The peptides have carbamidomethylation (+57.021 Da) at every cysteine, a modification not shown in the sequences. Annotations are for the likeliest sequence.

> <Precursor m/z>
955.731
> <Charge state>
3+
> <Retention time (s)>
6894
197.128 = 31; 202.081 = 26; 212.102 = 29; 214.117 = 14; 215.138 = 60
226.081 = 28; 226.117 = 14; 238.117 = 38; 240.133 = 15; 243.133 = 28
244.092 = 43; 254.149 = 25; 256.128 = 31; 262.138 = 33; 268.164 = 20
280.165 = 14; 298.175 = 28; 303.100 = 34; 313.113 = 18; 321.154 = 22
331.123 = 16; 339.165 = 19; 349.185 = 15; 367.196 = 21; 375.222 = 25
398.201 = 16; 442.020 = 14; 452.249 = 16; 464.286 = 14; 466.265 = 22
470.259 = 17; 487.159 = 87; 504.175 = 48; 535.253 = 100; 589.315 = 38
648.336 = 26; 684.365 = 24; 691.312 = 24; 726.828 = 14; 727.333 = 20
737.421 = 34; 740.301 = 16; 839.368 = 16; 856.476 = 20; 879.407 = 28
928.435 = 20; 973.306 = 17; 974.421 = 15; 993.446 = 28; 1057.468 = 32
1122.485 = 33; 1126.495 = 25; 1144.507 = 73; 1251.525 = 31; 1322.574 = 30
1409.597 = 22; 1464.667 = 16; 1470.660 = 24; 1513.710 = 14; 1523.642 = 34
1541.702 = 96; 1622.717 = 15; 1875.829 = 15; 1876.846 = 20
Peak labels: 262.138 is y2 +DK; 375.222 is y3 +L; 535.253 is y4 +C; 648.336 is y5 +I; 879.407 is y7 +CA; 993.446 is y8 +N; 1122.485 is y9 +E; 1251.525 is y10 +E; 1322.574 is y11 +A; 1409.597 is y12 +S; 1523.642 is y13 +N; 1622.717 is y14 +V; 303.100 is b2 +[Acetyl]-ME; 504.175 is b4 +NS; 973.306 is b8-NH3; 254.149 is internal PGV; 313.113 is internal ENS-H2O; 331.123 is internal ENS; 487.159 is internal PNCD
Matches:
#1 [Acetyl]-MENSPNCDPGVVNSAEENCAICLDK, confident
Modified residues: acetylation on the N-terminus; Formula: C113H181N33O46S4; Theoretical neutral mass: 2864.1721 Da; Matched intensity: 36%; Measured neutral mass: 2864.171 Da; Residues whose order the peaks leave open: M1-E2, N3-S4, P5-V11, C19-A20, D24-K25

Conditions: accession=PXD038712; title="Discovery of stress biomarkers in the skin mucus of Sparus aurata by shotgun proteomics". Material from Sparus aurata was analysed. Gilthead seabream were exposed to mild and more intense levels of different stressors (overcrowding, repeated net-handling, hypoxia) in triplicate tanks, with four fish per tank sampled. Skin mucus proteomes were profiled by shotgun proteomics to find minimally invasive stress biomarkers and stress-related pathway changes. Sample conditions: material: skin mucus; treatment: hypoxia. Protein digestion was performed with trypsin. Acquisition instrument: Q Exactive.